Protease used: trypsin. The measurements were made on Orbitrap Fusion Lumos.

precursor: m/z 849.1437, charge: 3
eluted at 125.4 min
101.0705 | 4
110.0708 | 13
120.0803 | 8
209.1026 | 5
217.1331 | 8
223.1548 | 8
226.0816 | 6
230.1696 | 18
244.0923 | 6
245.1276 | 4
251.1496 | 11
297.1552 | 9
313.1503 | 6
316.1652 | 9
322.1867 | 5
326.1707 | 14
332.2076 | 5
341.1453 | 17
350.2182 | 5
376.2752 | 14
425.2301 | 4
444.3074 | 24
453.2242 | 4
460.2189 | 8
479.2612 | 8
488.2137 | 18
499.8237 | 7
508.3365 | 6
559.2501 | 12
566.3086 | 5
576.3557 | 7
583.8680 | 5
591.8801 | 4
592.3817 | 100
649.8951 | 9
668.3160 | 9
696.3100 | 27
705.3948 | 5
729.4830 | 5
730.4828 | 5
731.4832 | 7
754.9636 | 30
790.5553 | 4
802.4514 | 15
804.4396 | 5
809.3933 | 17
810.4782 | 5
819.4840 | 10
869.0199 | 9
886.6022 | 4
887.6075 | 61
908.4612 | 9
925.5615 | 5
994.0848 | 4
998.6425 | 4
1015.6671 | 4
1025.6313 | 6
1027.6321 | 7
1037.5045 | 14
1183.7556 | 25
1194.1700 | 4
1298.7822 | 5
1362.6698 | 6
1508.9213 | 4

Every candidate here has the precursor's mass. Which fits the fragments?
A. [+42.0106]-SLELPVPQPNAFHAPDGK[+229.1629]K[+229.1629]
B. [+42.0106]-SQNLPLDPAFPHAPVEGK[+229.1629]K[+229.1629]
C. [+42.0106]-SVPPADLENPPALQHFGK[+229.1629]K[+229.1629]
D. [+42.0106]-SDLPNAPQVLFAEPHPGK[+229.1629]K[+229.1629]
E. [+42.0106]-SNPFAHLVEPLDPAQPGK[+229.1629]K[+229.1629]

E, sequence [+42.0106]-SNPFAHLVEPLDPAQPGK[+229.1629]K[+229.1629].

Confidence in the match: 0.99
Explained peaks:
* 101.0705 = imm Q
* 110.0708 = imm H
* 120.0803 = imm F
* 209.1026 = internal AH
* 217.1331 = internal PF-CO
* 223.1548 = internal HL-CO
* 226.0816 = b2-H2O
* 230.1696 = cleaved tag
* 244.0923 = b2
* 245.1276 = internal PF
* 251.1496 = internal HL
* 297.1552 = internal PAQ
* 313.1503 = a3
* 316.1652 = internal PFA
* 322.1867 = internal AHL
* 326.1707 = internal VEP
* 341.1453 = b3
* 350.2182 = internal HLV
* 376.2752 = y1
* 444.3074 = y4++
* 453.2242 = internal PFAH
* 460.2189 = a4
* 479.2612 = internal HLVE
* 488.2137 = b4
* 499.8237 = y5-NH3++
* 508.3365 = y5++
* 559.2501 = b5
* 566.3086 = internal PFAHL
* 583.8680 = y7-NH3++
* 592.3817 = y7++
* 649.8951 = y8++
* 668.3160 = a6
* 696.3100 = b6
* 754.9636 = y10++
* 790.5553 = y3
* 809.3933 = b7
* 810.4782 = y11-H2O++
* 819.4840 = y11++
* 869.0199 = y12++
* 887.6075 = y4
* 908.4612 = b8
* 925.5615 = y13++
* 994.0848 = y14++
* 998.6425 = y5-NH3
* 1015.6671 = y5
* 1037.5045 = b9
* 1183.7556 = y7
* 1298.7822 = y8
* 1362.6698 = b12
* 1508.9213 = y10